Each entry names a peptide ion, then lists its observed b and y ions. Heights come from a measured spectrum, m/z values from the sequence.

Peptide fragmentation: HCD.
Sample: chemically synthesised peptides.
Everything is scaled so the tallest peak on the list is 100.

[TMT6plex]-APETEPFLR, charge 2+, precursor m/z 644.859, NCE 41
-----
175.119 = 75.0 <y1>
288.203 = 10.0 <y2>
301.207 = 80.0 <b1>
398.260 = 4.0 <b2>
435.271 = 2.0 <y3>
527.303 = 25.0 <b3>
532.324 = 100.0 <y4>
628.350 = 24.0 <b4>
661.367 = 4.0 <y5>
757.393 = 66.0 <b5>
762.414 = 22.0 <y6>
854.446 = 5.0 <b6>
891.457 = 6.0 <y7>
988.510 = 51.0 <y8>
1001.514 = 9.0 <b7>
-----

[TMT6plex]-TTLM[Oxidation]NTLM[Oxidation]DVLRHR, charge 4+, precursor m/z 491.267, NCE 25
-----
175.119 = 7.0 <y1>
312.178 = 1.0 <y2>
331.218 = 2.0 <b1>
340.719 = 9.0 <y5 2+>
352.531 = 1.0 <y8 3+>
386.213 = 1.0 <y9 3+>
398.233 = 2.0 <y6 2+>
424.228 = 1.0 <y10 3+>
432.266 = 38.0 <b2>
471.751 = 24.0 <y7 2+>
473.239 = 13.0 <y11 3+>
528.293 = 65.0 <y8 2+>
545.350 = 100.0 <b3>
578.816 = 27.0 <y9 2+>
635.838 = 83.0 <y10 2+>
680.431 = 1.0 <y5>
692.385 = 16.0 <b4>
709.356 = 20.0 <y11 2+>
806.428 = 5.0 <b5>
907.476 = 1.0 <b6>
-----

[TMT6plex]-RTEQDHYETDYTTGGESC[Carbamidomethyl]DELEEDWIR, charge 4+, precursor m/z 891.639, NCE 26
-----
175.119 = 40.0 <y1>
288.203 = 20.0 <y2>
474.282 = 20.0 <y3>
589.309 = 20.0 <y4>
704.982 = 40.0 <b16 3+>
718.352 = 60.0 <y5>
733.992 = 20.0 <b17 3+>
752.847 = 60.0 <b10 2+>
825.678 = 60.0 <b19 3+>
834.379 = 40.0 <b11 2+>
847.394 = 100.0 <y6>
859.447 = 40.0 <b5>
868.693 = 80.0 <b20 3+>
884.902 = 40.0 <b12 2+>
906.387 = 20.0 <b21 3+>
935.426 = 20.0 <b13 2+>
960.479 = 60.0 <y7>
963.937 = 20.0 <b14 2+>
992.448 = 40.0 <b15 2+>
1056.969 = 60.0 <b16 2+>
1204.548 = 40.0 <y9>
-----

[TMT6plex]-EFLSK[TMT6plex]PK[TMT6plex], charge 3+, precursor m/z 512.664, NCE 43
-----
359.213 = 35.0 <b1>
376.276 = 16.0 <y1>
415.797 = 5.0 <y3 2+>
459.313 = 13.0 <y4 2+>
473.328 = 100.0 <y2>
506.281 = 28.0 <b2>
515.855 = 11.0 <y5 2+>
532.331 = 16.0 <b5 2+>
589.389 = 19.0 <y6 2+>
619.365 = 17.0 <b3>
706.397 = 13.0 <b4>
917.618 = 5.0 <y4>
-----